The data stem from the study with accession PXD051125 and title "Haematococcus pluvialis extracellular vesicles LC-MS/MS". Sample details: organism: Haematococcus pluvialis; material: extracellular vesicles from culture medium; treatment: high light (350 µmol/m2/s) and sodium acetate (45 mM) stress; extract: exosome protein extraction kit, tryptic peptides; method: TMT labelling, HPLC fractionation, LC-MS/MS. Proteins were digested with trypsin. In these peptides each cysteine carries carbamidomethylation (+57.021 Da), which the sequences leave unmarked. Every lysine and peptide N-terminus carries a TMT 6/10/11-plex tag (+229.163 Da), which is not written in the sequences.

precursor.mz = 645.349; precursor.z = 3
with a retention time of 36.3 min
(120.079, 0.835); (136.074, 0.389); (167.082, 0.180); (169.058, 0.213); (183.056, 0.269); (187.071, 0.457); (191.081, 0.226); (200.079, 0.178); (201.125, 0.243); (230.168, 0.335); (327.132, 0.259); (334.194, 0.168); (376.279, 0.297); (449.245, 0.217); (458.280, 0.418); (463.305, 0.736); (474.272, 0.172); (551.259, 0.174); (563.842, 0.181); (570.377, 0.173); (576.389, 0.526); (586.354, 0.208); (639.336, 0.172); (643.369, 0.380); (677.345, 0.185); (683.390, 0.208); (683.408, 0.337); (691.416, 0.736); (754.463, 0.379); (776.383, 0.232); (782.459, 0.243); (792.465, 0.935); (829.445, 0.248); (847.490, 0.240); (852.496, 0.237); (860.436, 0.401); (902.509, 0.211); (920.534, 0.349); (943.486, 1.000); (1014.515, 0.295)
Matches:
1. GWLGGEGGAQTDLSK	0.99
Molecular formula: C79[13C]8H138N20[15N]2O27
Observed mass: 1933.025 Da
Interpreted peaks: 376.279 -> y1 | 463.305 -> y2 | 576.389 -> y3 | 691.416 -> y4 | 792.465 -> y5 | 920.534 -> y6 | 586.354 -> b3 | 643.369 -> b4 | 829.445 -> b6 | 943.486 -> b8 | 1014.515 -> b9 | 902.509 -> y6-H2O | 639.336 -> precursor-H2O^3 | 187.071 -> int. GE | 201.125 -> int. LS | 230.168 -> intact tag